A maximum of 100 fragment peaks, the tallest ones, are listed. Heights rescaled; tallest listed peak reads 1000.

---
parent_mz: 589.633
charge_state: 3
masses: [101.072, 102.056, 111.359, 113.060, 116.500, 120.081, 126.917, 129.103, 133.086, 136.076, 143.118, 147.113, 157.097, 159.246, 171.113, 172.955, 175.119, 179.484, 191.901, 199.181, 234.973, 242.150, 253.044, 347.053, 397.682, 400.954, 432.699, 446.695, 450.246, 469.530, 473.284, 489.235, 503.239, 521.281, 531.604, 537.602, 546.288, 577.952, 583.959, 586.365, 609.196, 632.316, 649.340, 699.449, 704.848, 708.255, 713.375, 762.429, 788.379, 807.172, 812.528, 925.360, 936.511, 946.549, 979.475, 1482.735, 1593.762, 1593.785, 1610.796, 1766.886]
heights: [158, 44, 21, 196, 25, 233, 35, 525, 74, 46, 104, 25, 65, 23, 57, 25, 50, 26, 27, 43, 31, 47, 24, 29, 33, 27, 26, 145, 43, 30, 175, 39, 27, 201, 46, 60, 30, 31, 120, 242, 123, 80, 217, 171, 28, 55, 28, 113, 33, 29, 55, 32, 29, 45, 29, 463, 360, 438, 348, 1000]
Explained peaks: 175.119 y1 | 450.246 y4 | 521.281 y5 | 649.340 y6 | 762.429 y7 | 946.549 y9 | 1482.735 y14 | 1610.796 y15 | 537.602 y15^3 | 157.097 b2 | 609.196 b6 | 708.255 b7 | 632.316 y6-NH3 | 704.848 y13-NH3^2 | 1593.762 y15-NH3 | 129.103 a2 | 583.959 p-NH3^3 | 1766.886 p | 242.150 internal LQ | 101.072 immonium Q | 120.081 immonium F
Rank 1: GVQGNDVIALLQAAFGR plus a calcium ion in place of two protons (+37.947 Da), site not determined
Confidence: 0.90

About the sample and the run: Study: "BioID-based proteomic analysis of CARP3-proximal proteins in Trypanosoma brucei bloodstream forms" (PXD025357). Species sampled: Trypanosoma brucei. Conditions of this sample: material: cells; time: bloodstream form. The peptides come from proteins digested with trypsin. Instrument of acquisition: Q Exactive. Note that fragments of known charge are reported as if singly charged.